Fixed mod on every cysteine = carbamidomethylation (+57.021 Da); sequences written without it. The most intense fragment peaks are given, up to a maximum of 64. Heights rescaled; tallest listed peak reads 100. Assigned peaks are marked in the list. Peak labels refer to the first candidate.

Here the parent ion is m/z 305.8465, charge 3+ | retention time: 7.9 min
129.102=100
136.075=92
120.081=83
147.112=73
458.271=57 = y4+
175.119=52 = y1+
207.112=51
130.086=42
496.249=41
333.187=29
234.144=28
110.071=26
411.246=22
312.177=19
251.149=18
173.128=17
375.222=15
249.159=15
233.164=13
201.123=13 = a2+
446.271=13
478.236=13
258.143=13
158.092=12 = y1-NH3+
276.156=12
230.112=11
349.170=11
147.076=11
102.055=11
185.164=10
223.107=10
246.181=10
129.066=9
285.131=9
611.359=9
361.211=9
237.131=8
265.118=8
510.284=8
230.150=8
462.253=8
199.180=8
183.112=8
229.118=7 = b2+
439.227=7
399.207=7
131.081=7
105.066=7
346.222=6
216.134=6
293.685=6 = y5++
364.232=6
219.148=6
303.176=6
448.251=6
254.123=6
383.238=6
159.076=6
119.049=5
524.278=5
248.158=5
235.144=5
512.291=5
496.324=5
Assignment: LDTKPVSR [more likely than not]; alternatively SLPRDLSK [less likely]
Measured neutral mass: 914.518 Da

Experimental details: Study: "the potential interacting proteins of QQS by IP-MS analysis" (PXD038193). Sample origin: Arabidopsis thaliana. For digestion, trypsin was used. Instrument: LTQ, HCD.